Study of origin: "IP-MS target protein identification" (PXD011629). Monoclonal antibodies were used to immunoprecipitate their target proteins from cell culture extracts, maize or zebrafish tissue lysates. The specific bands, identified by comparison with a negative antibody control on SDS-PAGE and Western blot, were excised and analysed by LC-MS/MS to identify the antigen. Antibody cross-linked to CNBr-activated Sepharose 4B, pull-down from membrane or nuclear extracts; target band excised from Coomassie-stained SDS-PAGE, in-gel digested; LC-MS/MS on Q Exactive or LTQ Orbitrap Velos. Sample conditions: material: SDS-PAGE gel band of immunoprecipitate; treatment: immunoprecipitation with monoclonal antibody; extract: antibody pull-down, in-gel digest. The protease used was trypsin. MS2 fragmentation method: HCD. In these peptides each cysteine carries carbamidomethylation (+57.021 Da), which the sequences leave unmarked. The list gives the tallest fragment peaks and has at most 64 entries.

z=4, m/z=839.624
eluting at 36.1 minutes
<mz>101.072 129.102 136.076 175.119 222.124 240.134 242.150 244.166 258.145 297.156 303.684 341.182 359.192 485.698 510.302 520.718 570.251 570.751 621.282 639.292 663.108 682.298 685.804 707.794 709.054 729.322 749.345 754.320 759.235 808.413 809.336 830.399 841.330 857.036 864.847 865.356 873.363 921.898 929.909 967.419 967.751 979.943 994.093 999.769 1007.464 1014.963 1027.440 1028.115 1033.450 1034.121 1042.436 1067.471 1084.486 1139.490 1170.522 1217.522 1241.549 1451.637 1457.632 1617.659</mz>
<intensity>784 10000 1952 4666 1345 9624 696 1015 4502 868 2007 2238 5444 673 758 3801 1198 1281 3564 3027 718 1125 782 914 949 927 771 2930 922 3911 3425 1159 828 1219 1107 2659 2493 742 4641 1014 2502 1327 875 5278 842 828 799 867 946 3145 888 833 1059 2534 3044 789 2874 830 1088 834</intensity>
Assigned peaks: 175.12: y1, 639.29: y5, 754.32: y6, 1170.52: y10, 1241.55: y11, 621.28: y11^2, 685.80: y12^2, 1457.63: y13, 729.32: y13^2, 1617.66: y14, 809.34: y14^2, 873.36: y15^2, 929.91: y16^2, 1014.96: y18^2, 857.04: y22^3, 967.42: y25^3, 999.77: y26^3, 1033.45: y27^3, 258.15: b2, 359.19: b3, 1084.49: b9, 749.35: b13^2, 864.85: y15-NH3^2, 240.13: b2-H2O, 341.18: b3-H2O, 1067.47: b9-NH3, 242.15: internal LQ, 101.07: imm(Q), 967.75: y25^3+i
Best candidate: EKTPPFSHCDQAVLQCSEASSNKDMFADR, very high, 99%
Formula: C139H215N41O50S3 | Calculated monoisotopic mass: 3354.4704 Da | Explained intensity: 59% | Cleavages seen: 16 of 28 | Taxon: Homo sapiens | Measured neutral mass: 3354.467 Da | Stretches of unproven order: E1-K2, P5-S7, H8-C9, D10-Q11, A12-V13, S20-K23, M25-D28